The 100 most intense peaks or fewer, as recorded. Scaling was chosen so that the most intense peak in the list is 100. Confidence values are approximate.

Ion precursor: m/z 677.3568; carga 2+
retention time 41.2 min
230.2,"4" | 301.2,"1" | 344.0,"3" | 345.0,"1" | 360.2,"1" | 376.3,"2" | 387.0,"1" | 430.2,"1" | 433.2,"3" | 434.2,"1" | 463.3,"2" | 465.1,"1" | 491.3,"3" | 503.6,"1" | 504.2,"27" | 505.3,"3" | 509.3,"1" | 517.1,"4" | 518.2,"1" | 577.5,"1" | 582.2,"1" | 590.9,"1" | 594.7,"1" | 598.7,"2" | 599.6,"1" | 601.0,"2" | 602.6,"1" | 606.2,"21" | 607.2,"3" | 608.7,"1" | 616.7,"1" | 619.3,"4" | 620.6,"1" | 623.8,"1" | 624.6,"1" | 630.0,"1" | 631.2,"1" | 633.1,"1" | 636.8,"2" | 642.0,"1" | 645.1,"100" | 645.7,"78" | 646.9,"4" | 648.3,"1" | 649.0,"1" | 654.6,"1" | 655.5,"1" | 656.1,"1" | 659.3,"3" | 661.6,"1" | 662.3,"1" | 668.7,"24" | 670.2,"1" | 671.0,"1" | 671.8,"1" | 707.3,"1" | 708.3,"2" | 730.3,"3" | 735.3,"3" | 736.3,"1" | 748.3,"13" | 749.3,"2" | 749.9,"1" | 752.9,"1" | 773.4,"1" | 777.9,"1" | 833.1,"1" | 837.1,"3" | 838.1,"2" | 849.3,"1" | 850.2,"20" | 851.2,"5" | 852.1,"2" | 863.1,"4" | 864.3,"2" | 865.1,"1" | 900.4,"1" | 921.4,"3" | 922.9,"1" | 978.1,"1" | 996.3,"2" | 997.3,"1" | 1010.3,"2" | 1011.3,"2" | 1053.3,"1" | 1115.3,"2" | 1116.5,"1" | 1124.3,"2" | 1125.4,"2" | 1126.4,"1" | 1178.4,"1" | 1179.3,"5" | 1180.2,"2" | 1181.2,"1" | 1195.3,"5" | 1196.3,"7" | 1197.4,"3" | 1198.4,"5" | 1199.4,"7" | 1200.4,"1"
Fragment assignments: 433.2: y_2 +GK[TMT6plex], 504.2: y_3 +A, 619.3: y_4 +D, 748.3: y_5 +E, 1010.3: y_7 +FD, 344.0: b_1 +[TMT6plex]-N, 491.3: b_2 +F, 606.2: b_3 +D, 735.3: b_4 +E, 850.2: b_5 +D, 921.4: b_6 +A, 730.3: y_5-H2O, 434.2: y_2 M+1, 505.3: y_3 M+1, 607.2: b_3 M+1, 736.3: b_4 M+1, 749.3: y_5 M+1, 851.2: b_5 M+1
Matches:
1. [TMT6plex]-NFDEDAGK[TMT6plex] | confident
Elemental formula: C53[13C]8H94N12[15N]2O20; Theoretical neutral mass: 1352.6978 Da; Precursor error: +0.9 ppm; Bonds covered: 6 of 7; Order taken from the database: G7-K8

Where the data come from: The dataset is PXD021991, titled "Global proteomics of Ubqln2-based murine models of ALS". The study's record names Homo sapiens and Mus musculus. Sample details: material: hippocampus; tmt channels: Ubqln2 knockout and wild type littermates mixed; method: TMT10-plex SPS-MS3, Orbitrap Fusion; fraction: 9. Protein cleavage by trypsin. Method used for fragmentation: CID. Low-resolution MS/MS; allow 0.5 m/z on fragment masses.